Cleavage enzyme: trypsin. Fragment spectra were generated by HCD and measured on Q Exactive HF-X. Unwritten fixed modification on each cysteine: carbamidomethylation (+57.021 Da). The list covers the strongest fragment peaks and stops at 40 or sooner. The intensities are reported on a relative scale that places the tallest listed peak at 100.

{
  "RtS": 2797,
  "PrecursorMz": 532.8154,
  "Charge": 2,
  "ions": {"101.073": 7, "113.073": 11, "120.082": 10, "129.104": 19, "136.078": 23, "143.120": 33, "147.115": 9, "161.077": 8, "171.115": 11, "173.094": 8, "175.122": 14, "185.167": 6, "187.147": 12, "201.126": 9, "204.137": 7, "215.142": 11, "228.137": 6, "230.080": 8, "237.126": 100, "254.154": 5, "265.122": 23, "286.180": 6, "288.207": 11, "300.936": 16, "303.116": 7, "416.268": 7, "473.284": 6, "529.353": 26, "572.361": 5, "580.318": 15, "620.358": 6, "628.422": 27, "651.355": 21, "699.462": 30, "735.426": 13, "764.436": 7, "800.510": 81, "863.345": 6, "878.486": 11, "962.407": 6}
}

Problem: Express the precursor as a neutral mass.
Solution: The m/z less the proton mass (1.00728), all multiplied by 2, is 1063.616 Da.

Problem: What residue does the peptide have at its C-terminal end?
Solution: Arginine [R].

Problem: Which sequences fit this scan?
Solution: TYTAVLQLR
ID confidence: almost certain, 99%

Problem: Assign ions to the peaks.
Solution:
m/z 175.122: y1 +R
m/z 288.207: y2 +L
m/z 416.268: y3 +Q
m/z 529.353: y4 +L
m/z 628.422: y5 +V
m/z 699.462: y6 +A
m/z 800.510: y7 +T
m/z 265.122: b2 +TY
m/z 473.284: y8-18^2
m/z 237.126: a2
m/z 143.120: int AV-28
m/z 171.115: int AV
m/z 173.094: int TA
m/z 101.073: imm. Q
m/z 136.078: imm. Y